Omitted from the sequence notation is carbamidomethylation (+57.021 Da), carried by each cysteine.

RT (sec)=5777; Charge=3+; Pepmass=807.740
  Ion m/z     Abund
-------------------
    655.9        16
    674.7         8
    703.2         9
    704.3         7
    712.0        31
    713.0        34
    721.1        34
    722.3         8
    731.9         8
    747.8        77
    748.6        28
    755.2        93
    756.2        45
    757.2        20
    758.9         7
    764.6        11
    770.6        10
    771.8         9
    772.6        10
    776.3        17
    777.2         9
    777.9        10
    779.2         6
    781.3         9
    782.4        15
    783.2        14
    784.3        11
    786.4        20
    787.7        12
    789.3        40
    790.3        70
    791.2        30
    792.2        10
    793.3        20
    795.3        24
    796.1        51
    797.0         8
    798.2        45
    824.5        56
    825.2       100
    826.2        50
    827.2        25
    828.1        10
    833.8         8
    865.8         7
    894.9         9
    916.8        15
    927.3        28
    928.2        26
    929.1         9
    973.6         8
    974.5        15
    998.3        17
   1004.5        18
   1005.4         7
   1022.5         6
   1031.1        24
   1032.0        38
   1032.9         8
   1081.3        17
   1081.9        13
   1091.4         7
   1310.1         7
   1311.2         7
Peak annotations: 755.2 = y(7) | 747.8 = b(13)^2 | 798.2 = b(14)^2 | 756.2 = y(7)+i | 789.3 = b(14)-18^2 | 1032.0 = b(19)^2 | 712.0 = b(12)^2 | 927.3 = y(9) | 998.3 = y(10) | 833.8 = b(15)^2 | 1310.1 = b(11) | 1311.2 = b(11)+i
Putative IDs:
1. ELVDDDEFFEALATAPVEAVIK (possible, 60%)
2. anything else (possible, 40%)

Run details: Proteolysis: trypsin. Peptides were fragmented with CID. Expect fragment mass errors of up to 0.5 m/z.